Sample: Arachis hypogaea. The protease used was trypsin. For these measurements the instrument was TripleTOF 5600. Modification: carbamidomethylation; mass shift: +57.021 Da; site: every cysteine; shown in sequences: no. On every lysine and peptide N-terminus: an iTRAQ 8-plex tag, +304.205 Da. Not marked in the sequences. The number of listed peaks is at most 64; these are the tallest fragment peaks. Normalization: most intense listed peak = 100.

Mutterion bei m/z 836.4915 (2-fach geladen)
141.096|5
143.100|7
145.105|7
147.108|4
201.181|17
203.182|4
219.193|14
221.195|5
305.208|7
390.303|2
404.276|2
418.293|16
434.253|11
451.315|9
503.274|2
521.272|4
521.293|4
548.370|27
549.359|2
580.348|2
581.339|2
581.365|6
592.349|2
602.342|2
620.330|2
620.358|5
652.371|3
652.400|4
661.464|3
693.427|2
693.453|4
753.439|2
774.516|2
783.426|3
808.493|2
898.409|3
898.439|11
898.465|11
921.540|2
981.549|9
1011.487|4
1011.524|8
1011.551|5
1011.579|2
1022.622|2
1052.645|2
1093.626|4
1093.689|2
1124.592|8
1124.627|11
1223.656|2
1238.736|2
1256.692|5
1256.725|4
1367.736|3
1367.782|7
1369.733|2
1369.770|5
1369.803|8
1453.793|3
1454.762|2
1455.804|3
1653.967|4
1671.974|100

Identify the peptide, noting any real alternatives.
#1 ESVYDLLPK - 99%

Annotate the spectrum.
y1 = 451.315, y2 = 548.370, y3 = 661.464, y6 = 1052.645, y8 = 1238.736, b1 = 434.253, b2 = 521.293, b3 = 620.358, b4 = 783.426, b5 = 898.439, b6 = 1011.524, b7 = 1124.627, b2-H2O = 503.274, b3-H2O = 602.342, a3 = 592.349